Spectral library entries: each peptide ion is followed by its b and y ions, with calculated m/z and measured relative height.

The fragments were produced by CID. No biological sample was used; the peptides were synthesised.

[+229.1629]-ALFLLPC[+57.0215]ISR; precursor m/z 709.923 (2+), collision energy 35
- 262.151=2% y2
- 301.207=36% b1
- 375.235=3% y3
- 414.291=43% b2
- 535.266=2% y4
- 561.360=51% b3
- 632.318=68% y5
- 674.444=70% b4
- 745.403=34% y6
- 787.528=100% b5
- 858.487=41% y7
- 1005.555=62% y8
- 1044.611=9% b7
- 1118.639=43% y9
- 1157.695=5% b8
- 1244.727=7% b9

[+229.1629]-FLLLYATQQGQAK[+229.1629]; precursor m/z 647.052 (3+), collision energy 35
- 288.189=2% y3(2+)
- 376.276=100% y1
- 377.239=17% b1
- 380.729=13% y5(2+)
- 444.759=9% y6(2+)
- 447.313=76% y2
- 490.323=2% b2
- 495.283=11% y7(2+)
- 530.801=7% y8(2+)
- 575.371=30% y3
- 603.407=15% b3
- 612.333=4% y9(2+)
- 632.393=87% y4
- 716.491=39% b4
- 760.451=37% y5
- 879.554=37% b5
- 888.510=7% y6
- 950.591=43% b6
- 989.558=2% y7
- 1051.639=20% b7
- 1179.698=13% b8

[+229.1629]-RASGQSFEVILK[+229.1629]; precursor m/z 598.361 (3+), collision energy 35
- 365.214=1% b5(2+)
- 376.276=27% y1
- 408.730=4% b6(2+)
- 489.360=44% y2
- 532.831=9% y7(2+)
- 546.785=100% b8(2+)
- 602.444=13% y3
- 701.512=12% y4
- 709.404=11% b11(2+)
- 729.421=1% b5
- 816.453=2% b6
- 830.555=4% y5
- 963.521=1% b7
- 1092.564=5% b8
- 1191.632=3% b9
- 1192.714=2% y8